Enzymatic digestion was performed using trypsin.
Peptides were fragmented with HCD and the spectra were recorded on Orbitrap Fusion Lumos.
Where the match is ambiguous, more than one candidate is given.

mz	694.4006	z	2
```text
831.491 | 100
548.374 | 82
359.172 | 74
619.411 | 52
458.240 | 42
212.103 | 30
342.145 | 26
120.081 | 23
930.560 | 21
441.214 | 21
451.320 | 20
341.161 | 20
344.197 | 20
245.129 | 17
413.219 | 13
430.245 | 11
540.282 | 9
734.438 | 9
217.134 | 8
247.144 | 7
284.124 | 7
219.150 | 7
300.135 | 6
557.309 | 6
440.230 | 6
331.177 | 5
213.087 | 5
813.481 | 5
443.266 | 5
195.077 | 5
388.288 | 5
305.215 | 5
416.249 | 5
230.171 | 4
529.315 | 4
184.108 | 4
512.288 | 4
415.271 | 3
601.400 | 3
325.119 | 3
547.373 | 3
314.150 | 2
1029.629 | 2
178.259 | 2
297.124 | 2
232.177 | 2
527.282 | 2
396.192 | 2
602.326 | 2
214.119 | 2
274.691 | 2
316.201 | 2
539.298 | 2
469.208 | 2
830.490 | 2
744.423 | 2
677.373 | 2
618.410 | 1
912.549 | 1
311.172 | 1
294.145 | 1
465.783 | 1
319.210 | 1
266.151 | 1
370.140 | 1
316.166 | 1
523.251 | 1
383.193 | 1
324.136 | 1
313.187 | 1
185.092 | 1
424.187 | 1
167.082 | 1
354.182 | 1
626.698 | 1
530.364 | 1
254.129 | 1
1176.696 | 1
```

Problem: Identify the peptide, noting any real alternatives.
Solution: NPFVVPDAPK(+304.21)
ID confidence: 99%
Alternative assignments: none

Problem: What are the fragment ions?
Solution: 120.081 imm(F) | 184.108 a2 | 185.092 internal-PD-CO | 195.077 b2-NH3 | 212.103 b2 | 213.087 internal-PD | 217.134 internal-PF-CO | 219.150 internal-FV-CO | 245.129 internal-PF | 247.144 internal-FV | 284.124 internal-PDA | 305.215 tag ion | 331.177 a3 | 341.161 b3-H2O | 342.145 b3-NH3 | 344.197 internal-PFV | 359.172 b3 | 383.193 internal-VPDA | 416.249 y5²⁺ | 430.245 a4 | 440.230 b4-H2O | 441.214 b4-NH3 | 443.266 internal-PFVV | 451.320 y1 | 458.240 b4 | 465.783 y6²⁺ | 529.315 a5 | 530.364 y2-H2O | 539.298 b5-H2O | 540.282 b5-NH3 | 548.374 y2 | 557.309 b5 | 601.400 y3-H2O | 619.411 y3 | 734.438 y4 | 813.481 y5-H2O | 831.491 y5 | 912.549 y6-H2O | 930.560 y6 | 1029.629 y7 | 1176.696 y8

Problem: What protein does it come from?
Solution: Titin (Ttn, A2ASS6), residues 24521 to 24530.

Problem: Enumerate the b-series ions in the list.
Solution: b2, b3, b4 and b5.

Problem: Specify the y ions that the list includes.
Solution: y1, y2, y3, y4, y5, y6, y7 and y8.